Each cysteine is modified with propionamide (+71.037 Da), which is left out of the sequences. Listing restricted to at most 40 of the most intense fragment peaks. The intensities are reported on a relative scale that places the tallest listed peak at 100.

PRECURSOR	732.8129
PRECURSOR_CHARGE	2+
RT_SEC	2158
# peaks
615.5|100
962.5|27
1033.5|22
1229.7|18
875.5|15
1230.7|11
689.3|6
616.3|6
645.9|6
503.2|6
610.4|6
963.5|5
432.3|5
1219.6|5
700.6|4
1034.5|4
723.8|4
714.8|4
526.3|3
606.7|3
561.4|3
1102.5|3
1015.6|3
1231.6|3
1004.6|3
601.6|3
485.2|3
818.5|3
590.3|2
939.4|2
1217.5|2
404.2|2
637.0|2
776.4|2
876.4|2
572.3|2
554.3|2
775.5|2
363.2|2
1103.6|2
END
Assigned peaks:
363.2  y(3)
526.3  y(4)
689.3  y(5)
818.5  y(6)
875.5  y(7)
962.5  y(8)
1033.5  y(9)
1219.6  y(10)
610.4  y(10)++
645.9  y(11)++
432.3  b(4)
503.2  b(5)
590.3  b(6)
776.4  b(8)
939.4  b(9)
1102.5  b(10)
1217.5  b(11)
1015.6  y(9)-H2O
485.2  b(5)-H2O
572.3  b(6)-H2O
404.2  a(4)
876.4  y(7) iso1
963.5  y(8) iso1
1034.5  y(9) iso1
1103.6  b(10) iso1
Interpretation: SSAWASGEYYDTK (0.90)
Mods: none
Molecular formula: C65H89N15O24
Backbone bonds with an ion: 10 of 12
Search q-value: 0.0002
Observed mass: 1463.611 Da

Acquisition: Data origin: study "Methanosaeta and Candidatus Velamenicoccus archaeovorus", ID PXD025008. Experimental condition: run type: fraction series; organism: Methanosaeta and Candidatus Velamenicoccus archaeovorus (enrichment culture); material: cells; medium: methanogenic medium with limonene as carbon source; extract: 10 000 S pellet (10kS cells); fraction: gel slice 04. enzyme=trypsin. Instrument: LTQ Orbitrap Velos, CID. MS2 resolution: low (0.5 m/z tolerance).